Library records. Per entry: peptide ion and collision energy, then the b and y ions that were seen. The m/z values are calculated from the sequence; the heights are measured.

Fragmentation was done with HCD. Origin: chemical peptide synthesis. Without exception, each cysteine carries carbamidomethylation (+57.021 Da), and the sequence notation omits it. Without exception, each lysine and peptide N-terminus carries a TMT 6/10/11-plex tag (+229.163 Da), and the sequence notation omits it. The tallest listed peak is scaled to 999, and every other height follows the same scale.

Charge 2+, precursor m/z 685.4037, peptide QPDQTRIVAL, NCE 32
132.102(20) "y1"
203.139(60) "y2"
302.207(10) "y3"
358.229(999) "b1"
455.282(20) "b2"
478.262(200) "b6++"
506.793(20) "y9++"
534.804(80) "b7++"
570.308(470) "b3"
571.393(20) "y5"
584.338(240) "b8++"
619.856(280) "b9++"
672.440(30) "y6"
698.367(90) "b4"
799.415(20) "b5"
800.499(400) "y7"
915.526(20) "y8"
1012.579(759) "y9"

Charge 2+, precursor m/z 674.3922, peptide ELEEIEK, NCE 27
359.213(999) "b1"
376.276(869) "y1"
472.297(549) "b2"
505.318(729) "y2"
601.339(759) "b3"
618.402(789) "y3"
730.382(769) "b4"
747.445(729) "y4"
843.466(450) "b5"
876.488(519) "y5"
972.509(509) "b6"
989.572(579) "y6"

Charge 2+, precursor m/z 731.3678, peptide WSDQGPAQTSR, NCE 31
175.119(140) "y1"
262.151(20) "y2"
363.199(30) "y3"
416.250(260) "b1"
491.257(30) "y4"
503.282(80) "b2"
618.308(999) "b3"
659.347(80) "y6"
716.369(250) "y7"
746.367(180) "b4"
803.389(220) "b5"
844.427(949) "y8"
959.454(120) "y9"
971.478(150) "b7"
1046.486(430) "y10"
1099.537(140) "b8"
1200.585(50) "b9"
1287.617(110) "b10"

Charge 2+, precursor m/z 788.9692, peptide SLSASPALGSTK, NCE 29
317.202(240) "b1"
376.276(240) "y1"
430.286(340) "b2"
451.779(20) "y7++"
477.323(130) "y2"
495.295(20) "y8++"
517.318(290) "b3"
564.355(110) "y3"
588.355(509) "b4"
621.377(480) "y4"
675.387(949) "b5"
734.461(130) "y5"
805.498(60) "y6"
843.477(170) "b7"
902.551(999) "y7"
956.561(230) "b8"
989.583(370) "y8"
1013.583(60) "b9"
1060.620(160) "y9"
1100.615(60) "b10"
1147.652(330) "y10"
1201.663(70) "b11"
1260.736(130) "y11"

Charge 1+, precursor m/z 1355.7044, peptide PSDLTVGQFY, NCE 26
414.255(70) "b2"
529.282(589) "b3"
642.366(380) "b4"
743.414(629) "b5"
842.482(999) "b6"
899.504(360) "b7"
1027.562(949) "b8"
1174.631(869) "b9"

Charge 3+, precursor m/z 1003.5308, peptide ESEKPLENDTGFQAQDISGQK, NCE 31
359.213(110) "b1"
376.276(260) "y1"
446.245(30) "b2"
466.776(210) "b4++"
502.782(10) "y7++"
504.334(90) "y2"
515.303(10) "b5++"
538.301(20) "y8++"
561.356(360) "y3"
571.845(90) "b6++"
575.287(120) "b3"
602.330(20) "y9++"
636.366(260) "b7++"
648.388(759) "y4"
675.864(10) "y10++"
693.387(150) "b8++"
750.901(999) "b9++"
761.472(490) "y5"
801.425(250) "b10++"
829.935(320) "b11++"
876.499(470) "y6"
903.470(440) "b12++"
932.545(200) "b4"
967.499(799) "b13++"
1039.024(40) "y17++"
1067.047(250) "b15++"
1075.594(529) "y8"
1124.560(699) "b16++"
1142.682(50) "b6"
1181.102(260) "b17++"
1203.653(210) "y9"
1217.653(80) "y18++"
1224.618(100) "b18++"
1253.129(30) "b19++"
1271.725(70) "b7"
1317.158(70) "b20++"
1325.690(80) "y20++"
1350.721(60) "y10"
1385.768(40) "b8"
1407.743(110) "y11"
1500.795(90) "b9"
1508.791(220) "y12"
1601.842(30) "b10"
1623.818(30) "y13"
1658.864(20) "b11"
1737.860(40) "y14"
1805.932(30) "b12"

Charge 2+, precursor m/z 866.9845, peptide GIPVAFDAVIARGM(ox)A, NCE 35
287.192(729) "b1"
400.276(999) "b2"
497.328(40) "b3"
596.397(190) "b4"
667.434(150) "b5"
720.432(60) "b12++"
733.403(50) "y7"
748.943(50) "b13++"
804.440(100) "y8"
814.502(50) "b6"
822.461(70) "b14++"
929.529(160) "b7"
1000.567(140) "b8"
1099.635(100) "b9"
1212.719(40) "b10"
1333.693(140) "y13"

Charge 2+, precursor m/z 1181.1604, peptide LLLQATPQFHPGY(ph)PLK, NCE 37
343.254(609) "b1"
376.276(919) "y1"
456.338(589) "b2"
489.360(120) "y2"
569.422(480) "b3"
586.413(649) "y3"
697.481(539) "b4"
768.518(519) "b5"
829.442(120) "y4"
869.566(699) "b6"
886.464(220) "y5"
983.516(999) "y6"
1094.677(150) "b8"
1241.745(160) "b9"
1267.644(90) "y8"
1378.804(190) "b10"
1492.755(130) "y10"

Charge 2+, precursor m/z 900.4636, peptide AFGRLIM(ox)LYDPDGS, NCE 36
278.098(34) "y3"
301.207(172) "b1"
375.151(482) "y4"
448.276(69) "b2"
490.178(103) "y5"
517.805(69) "b7++"
574.347(69) "b8++"
655.878(69) "b9++"
661.398(34) "b4"
713.392(999) "b10++"
819.432(138) "b12++"
847.942(34) "b13++"
887.566(69) "b6"
1425.776(34) "b10"

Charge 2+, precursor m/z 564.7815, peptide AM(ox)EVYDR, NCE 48
175.119(999) "y1"
290.146(60) "y2"
301.207(190) "b1"
448.243(50) "b2"
453.209(50) "y3"
552.278(160) "y4"
577.285(80) "b3"
676.354(20) "b4"
681.320(80) "y5"

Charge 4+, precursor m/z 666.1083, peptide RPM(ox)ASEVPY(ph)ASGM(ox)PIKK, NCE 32
351.202(20) "b4++"
367.270(20) "y2++"
376.276(50) "y1"
386.271(20) "b1"
394.718(30) "b5++"
459.239(390) "b6++"
472.339(210) "y4++"
508.773(999) "b7++"
545.857(20) "y5++"
549.298(400) "y10+++"
557.300(20) "b8++"
574.367(30) "y6++"
582.321(20) "y11+++"
617.883(40) "y7++"
630.359(160) "b3"
653.402(50) "y8++"
678.815(20) "b9++"
714.333(20) "b10++"
733.534(20) "y2"
786.360(20) "b12++"
823.443(410) "y10++"
859.878(20) "b13++"
872.977(40) "y11++"
917.471(30) "b6"
943.670(20) "y4"
1016.540(70) "b7"

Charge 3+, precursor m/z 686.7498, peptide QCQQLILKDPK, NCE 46
358.229(240) "b1"
376.276(200) "y1"
473.328(999) "y2"
518.259(150) "b2"
529.852(10) "y5++"
588.355(40) "y3"
646.318(170) "b3"
735.947(10) "b8++"
774.377(340) "b4"
793.460(30) "b9++"
887.461(230) "b5"
945.613(10) "y4"
1000.545(110) "b6"
1058.697(20) "y5"
1113.629(50) "b7"

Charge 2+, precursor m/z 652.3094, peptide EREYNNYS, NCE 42
106.050(65) "y1"
269.113(326) "y2"
359.213(478) "b1"
461.235(695) "b5++"
518.256(999) "b6++"
660.262(130) "y5"
807.420(239) "b4"
921.463(652) "b5"
1035.506(760) "b6"